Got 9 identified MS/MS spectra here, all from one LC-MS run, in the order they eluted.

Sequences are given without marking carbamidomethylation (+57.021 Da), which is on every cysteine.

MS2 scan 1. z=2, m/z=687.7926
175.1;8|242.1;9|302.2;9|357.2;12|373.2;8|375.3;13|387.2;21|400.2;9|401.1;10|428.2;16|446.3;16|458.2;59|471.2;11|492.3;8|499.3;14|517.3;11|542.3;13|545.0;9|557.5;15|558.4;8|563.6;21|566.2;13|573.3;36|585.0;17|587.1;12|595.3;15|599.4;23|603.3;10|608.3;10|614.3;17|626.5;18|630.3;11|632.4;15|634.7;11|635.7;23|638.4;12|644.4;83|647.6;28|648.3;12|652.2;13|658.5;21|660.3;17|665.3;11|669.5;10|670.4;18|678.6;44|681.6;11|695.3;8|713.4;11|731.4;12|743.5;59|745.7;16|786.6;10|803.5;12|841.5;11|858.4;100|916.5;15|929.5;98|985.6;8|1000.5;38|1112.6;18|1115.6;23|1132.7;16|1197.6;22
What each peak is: 858.4 y8, 929.5 y9, 644.4 y6, 743.5 y7, 458.2 y4, 678.6 p-H2O^2, 1000.5 y10, 573.3 y5, 1115.6 y11, 387.2 y3, 614.3 b7-H2O, 446.3 b5, 428.2 b5-H2O, 632.4 b7, 499.3 b6-H2O, 375.3 b4, 357.2 b4-H2O, 731.4 b8, 713.4 b8-H2O, 517.3 b6, 242.1 b3-H2O, 175.1 y1
Assignment: GSDDAADVADAPDR (prob. 99%)
Precursor mass error: +0.8 ppm
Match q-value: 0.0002
Residues whose order the peaks leave open: G1-D3, P12-D13

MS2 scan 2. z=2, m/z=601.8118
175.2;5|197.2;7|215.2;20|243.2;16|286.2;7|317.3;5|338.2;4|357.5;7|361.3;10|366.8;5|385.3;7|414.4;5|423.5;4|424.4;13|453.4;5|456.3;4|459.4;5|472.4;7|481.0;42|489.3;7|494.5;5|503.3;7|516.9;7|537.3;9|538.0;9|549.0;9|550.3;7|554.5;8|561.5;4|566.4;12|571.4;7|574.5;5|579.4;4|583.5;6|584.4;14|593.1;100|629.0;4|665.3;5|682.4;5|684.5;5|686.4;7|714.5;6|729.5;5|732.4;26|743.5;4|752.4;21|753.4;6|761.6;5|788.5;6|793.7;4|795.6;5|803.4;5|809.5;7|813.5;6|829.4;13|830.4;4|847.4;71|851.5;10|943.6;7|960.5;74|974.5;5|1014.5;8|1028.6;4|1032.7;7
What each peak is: 593.1 p-H2O^2, 960.5 y7, 847.4 y6, 481.0 y7^2, 732.4 y5, 215.2 a2, 243.2 b2, 829.4 y6-H2O, 424.4 y6^2, 361.3 y2, 537.3 y8^2, 943.6 y7-NH3, 489.3 y3, 686.4 a6, 366.8 y5^2, 175.2 y1, 453.4 b4-H2O, 1028.6 b8, 338.2 b3-H2O
Assignment: ELLDENKWR (prob. 99%)
Precursor mass error: -0.1 ppm
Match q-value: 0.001
Residues whose order the peaks leave open: E5-N6

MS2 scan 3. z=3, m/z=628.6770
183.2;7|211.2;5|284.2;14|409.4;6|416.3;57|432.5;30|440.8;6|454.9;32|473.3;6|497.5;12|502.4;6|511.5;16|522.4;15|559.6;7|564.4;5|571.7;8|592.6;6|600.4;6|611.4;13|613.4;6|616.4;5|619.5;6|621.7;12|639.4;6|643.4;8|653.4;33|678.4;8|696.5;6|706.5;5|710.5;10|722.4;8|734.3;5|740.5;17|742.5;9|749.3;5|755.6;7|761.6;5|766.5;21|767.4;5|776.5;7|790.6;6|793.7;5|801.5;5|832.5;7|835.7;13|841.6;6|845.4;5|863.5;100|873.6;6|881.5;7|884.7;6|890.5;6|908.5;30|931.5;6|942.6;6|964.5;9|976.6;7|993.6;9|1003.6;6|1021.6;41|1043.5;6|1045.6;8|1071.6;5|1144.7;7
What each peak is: 863.5 y7, 1021.6 b10, 653.4 y5, 454.9 b9^2, 432.5 y7^2, 908.5 b9, 766.5 y6, 740.5 b7, 511.5 b10^2, 522.4 y4, 611.4 a6, 993.6 a10, 722.4 b7-H2O, 976.6 y8, 1144.7 y10, 1003.6 b10-H2O, 409.4 y3, 890.5 b9-H2O, 639.4 b6, 767.4 y6+i, 616.4 b12^2
Assignment: KGQTHSTPAIPIMLAYR (prob. 99%)
Precursor mass error: +0.2 ppm
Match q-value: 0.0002
Residues whose order the peaks leave open: K1-S6, P8-A9, A15-R17

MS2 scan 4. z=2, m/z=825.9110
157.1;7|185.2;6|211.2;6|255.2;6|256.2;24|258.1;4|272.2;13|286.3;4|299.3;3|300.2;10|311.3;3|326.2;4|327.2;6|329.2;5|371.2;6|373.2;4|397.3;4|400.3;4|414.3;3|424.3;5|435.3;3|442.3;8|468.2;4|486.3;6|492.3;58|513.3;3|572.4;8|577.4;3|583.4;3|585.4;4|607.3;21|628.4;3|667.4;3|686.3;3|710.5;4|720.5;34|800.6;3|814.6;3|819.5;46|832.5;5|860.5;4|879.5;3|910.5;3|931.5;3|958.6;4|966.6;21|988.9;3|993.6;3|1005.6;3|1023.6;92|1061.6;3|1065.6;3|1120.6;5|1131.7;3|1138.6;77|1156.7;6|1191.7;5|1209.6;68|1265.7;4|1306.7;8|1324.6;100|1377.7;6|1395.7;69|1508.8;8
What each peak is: 1324.6 y12, 1023.6 y9, 1138.6 y10, 1395.7 y13, 1209.6 y11, 492.3 y4, 819.5 y7, 720.5 y6, 256.2 b3, 966.6 y8, 607.3 y5, 272.2 y2, 1306.7 y12-H2O, 442.3 b5, 1508.8 y14, 157.1 y1-H2O, 327.2 b4, 255.2 y2-NH3, 1377.7 y13-H2O, 1120.6 y10-H2O, 424.3 b5-H2O, 1191.7 y11-H2O, 832.5 b9, 299.3 a4, 931.5 b10, 1131.7 a12, 1005.6 y9-H2O, 435.3 y3, 513.3 b6, 814.6 b9-H2O, 628.4 b7, 414.3 a5, 667.4 b8-H2O
Assignment: AALADADGFVLDGYPR (prob. 99%)
Precursor mass error: +1.5 ppm
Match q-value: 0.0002
Residues whose order the peaks leave open: P15-R16

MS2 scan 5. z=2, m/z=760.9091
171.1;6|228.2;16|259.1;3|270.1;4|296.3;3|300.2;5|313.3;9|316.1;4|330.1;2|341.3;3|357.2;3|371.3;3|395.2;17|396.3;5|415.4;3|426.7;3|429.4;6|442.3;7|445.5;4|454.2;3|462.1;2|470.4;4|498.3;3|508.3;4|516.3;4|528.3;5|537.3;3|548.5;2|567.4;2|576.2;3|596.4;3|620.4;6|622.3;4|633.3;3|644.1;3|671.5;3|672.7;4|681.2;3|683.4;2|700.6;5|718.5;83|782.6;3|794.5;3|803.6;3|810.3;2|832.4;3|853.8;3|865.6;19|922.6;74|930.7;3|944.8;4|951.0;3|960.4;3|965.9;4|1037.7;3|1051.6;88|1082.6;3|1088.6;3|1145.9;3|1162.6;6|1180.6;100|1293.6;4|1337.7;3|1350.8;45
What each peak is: 1180.6 y10, 1051.6 y9, 718.5 y6, 922.6 y8, 1350.8 y12, 865.6 y7, 395.2 y3, 228.2 b3, 313.3 a4, 442.3 a5, 1162.6 y10-H2O, 171.1 b2, 396.3 y3+i, 508.3 y4, 470.4 b5, 341.3 b4
Assignment: AVGLEEGFPLIGYR (prob. 99%)
Precursor mass error: +0.1 ppm
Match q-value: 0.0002
Residues whose order the peaks leave open: A1-V2, P9-L10, G12-R14

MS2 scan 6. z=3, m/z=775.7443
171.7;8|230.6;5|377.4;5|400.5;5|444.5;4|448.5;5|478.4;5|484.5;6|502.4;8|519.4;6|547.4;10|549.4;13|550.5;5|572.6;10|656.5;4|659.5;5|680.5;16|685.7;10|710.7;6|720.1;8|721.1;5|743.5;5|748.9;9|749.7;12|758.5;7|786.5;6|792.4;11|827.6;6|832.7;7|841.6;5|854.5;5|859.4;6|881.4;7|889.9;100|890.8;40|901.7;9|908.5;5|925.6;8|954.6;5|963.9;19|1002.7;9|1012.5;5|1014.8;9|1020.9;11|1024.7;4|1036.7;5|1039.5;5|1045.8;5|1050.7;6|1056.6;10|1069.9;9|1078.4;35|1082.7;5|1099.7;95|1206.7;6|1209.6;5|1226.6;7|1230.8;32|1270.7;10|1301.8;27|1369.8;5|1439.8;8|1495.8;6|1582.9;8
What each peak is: 889.9 y8 or y17^2, 1099.7 y10, 1078.4 y20^2, 1230.8 y11, 1301.8 y12, 963.9 y18^2, 1020.9 y19^2, 792.4 y15^2, 685.7 y6, 547.4 b5, 572.6 y5, 1002.7 y9, 748.9 y14^2, 1582.9 y15, 720.1 y13^2, 832.7 y7, 1226.6 b12, 1495.8 y14, 519.4 a5, 1082.7 y10-NH3, 1209.6 b12-NH3, 841.6 y16^2, 743.5 b7, 400.5 b4, 954.6 y18-H2O^2, 444.5 y4, 1024.7 b10
Assignment: AVDNFPVSGHAMPIGFIQAVVR (prob. 99%)
Precursor mass error: +0.5 ppm
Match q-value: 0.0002
Residues whose order the peaks leave open: A1-V2, I14-G15, A19-R22

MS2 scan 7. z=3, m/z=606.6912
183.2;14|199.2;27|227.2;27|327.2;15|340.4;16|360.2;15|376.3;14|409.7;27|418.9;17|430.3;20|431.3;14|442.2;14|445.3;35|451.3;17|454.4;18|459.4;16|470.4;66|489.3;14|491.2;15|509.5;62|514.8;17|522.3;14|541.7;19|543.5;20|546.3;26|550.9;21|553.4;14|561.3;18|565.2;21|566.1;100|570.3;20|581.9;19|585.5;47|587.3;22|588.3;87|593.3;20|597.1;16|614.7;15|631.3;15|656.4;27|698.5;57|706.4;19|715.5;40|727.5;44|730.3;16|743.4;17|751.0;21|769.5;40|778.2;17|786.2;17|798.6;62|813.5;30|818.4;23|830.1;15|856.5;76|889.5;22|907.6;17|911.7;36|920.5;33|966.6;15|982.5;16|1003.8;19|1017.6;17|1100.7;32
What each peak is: 798.6 y8, 727.5 y7, 911.7 y9, 445.3 b10-H2O^2, 656.4 y6, 546.3 b12^2, 889.5 b10-H2O, 565.2 b6, 430.3 y4, 543.5 y5, 581.9 b13^2, 454.4 b10^2, 907.6 b10, 418.9 b9^2
Assignment: HADAAVLGTALAALIVGVR (prob. 90%)
Precursor mass error: -0.3 ppm
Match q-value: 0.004
Residues whose order the peaks leave open: H1-V6, L7-T9, V16-R19

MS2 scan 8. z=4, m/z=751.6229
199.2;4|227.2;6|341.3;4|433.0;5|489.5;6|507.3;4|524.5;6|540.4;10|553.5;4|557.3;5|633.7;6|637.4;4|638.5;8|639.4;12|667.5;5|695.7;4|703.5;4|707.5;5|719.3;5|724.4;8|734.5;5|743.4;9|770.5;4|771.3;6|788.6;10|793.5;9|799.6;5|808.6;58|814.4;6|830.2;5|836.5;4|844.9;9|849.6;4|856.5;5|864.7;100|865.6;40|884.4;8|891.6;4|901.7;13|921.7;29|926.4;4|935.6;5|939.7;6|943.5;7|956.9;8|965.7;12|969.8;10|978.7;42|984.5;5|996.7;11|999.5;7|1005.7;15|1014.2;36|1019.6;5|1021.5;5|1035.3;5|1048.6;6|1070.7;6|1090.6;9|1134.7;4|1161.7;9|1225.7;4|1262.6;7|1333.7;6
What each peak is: 864.7 y15^2 or b9, 808.6 y14^2, 978.7 y17^2, 1014.2 y18^2, 921.7 y16^2, 639.4 b6, 969.8 y17-H2O^2, 540.4 b5, 793.5 b8, 743.4 b15-H2O^2, 638.5 b13^2, 724.4 y6, 1048.6 b11, 1070.7 y19^2, 836.5 a9
Assignment: VPVDEVPGAIANLIDSFAAERDEGESFR (prob. 90%)
Precursor mass error: +0.1 ppm
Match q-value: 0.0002
Residues whose order the peaks leave open: V1-E5, P7-G8, D15-D22, E23-R28

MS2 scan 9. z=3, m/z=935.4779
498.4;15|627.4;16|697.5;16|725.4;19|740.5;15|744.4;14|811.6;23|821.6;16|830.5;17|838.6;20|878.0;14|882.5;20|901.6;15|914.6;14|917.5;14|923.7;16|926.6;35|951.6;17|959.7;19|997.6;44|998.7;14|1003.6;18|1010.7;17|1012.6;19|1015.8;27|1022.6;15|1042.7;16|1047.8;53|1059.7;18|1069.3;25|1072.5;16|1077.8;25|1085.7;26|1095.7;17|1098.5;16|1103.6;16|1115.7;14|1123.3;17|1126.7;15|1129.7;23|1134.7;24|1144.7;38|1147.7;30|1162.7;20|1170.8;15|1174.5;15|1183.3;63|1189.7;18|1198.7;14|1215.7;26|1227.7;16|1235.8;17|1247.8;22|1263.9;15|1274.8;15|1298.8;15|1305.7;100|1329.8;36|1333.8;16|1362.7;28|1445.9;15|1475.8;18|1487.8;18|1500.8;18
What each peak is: 997.6 y9, 1144.7 y10, 1329.8 y12, 926.6 y8, 1362.7 b13, 1215.7 y11, 1077.8 y20^2, 811.6 y7, 1475.8 b14, 627.4 y5, 1170.8 y22^2, 740.5 y6, 1263.9 y24^2, 1126.7 y10-H2O, 498.4 y4, 998.7 y9+i, 878.0 y16^2, 1198.7 y11-NH3
Assignment: DYADSVGGREQLAINAFADALEIIPR (prob. 99%)
Precursor mass error: -0.8 ppm
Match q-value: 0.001
Residues whose order the peaks leave open: D1-Y2, A3-D4, S5-V6, G7-E10, Q11-A13, I23-R26

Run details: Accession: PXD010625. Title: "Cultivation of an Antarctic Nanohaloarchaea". The sample: run type: fraction series; organism: Candidatus Nanohaloarchaeum antarcticus with Halorubrum lacusprofundi (enrichment co-culture); material: cells (whole cell protein extract); extract: SDS-PAGE gel slice, in-gel trypsin digest; fraction: gel slice below 52 kDa. Digestion: trypsin. Source instrument: Orbitrap Fusion Lumos. MS2 resolution: low (0.5 m/z tolerance).